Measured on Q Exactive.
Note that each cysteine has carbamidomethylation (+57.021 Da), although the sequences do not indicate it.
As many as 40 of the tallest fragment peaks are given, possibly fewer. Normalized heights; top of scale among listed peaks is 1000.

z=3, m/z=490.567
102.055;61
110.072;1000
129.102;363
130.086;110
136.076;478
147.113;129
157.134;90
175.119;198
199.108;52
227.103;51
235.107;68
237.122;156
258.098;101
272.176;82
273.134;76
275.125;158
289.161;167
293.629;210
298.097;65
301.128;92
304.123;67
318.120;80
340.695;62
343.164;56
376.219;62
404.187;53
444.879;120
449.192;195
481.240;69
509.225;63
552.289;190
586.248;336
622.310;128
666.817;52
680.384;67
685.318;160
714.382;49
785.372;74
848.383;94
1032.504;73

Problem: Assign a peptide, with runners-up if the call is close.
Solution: {"HHYALYVHNCR": "99%"}

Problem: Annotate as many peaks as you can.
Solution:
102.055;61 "unknown"
110.072;1000 "H immonium"
129.102;363 "unknown"
130.086;110 "unknown"
136.076;478 "Y immonium"
147.113;129 "unknown"
157.134;90 "unknown"
175.119;198 "y1"
199.108;52 "unknown"
227.103;51 "unknown"
235.107;68 "YA internal"
237.122;156 "unknown"
258.098;101 "unknown"
272.176;82 "unknown"
273.134;76 "HY-CO internal"
275.125;158 "b2"
289.161;167 "unknown"
293.629;210 "y4++"
298.097;65 "unknown"
301.128;92 "HY internal"
304.123;67 "unknown"
318.120;80 "y2-NH3"
340.695;62 "unknown"
343.164;56 "y5++"
376.219;62 "LYV internal"
404.187;53 "unknown"
444.879;120 "y10+++"
449.192;195 "y3"
481.240;69 "y7++"
509.225;63 "b4"
552.289;190 "unknown"
586.248;336 "y4"
622.310;128 "b5"
666.817;52 "y10++"
680.384;67 "unknown"
685.318;160 "y5"
714.382;49 "unknown"
785.372;74 "b6"
848.383;94 "y6"
1032.504;73 "y8"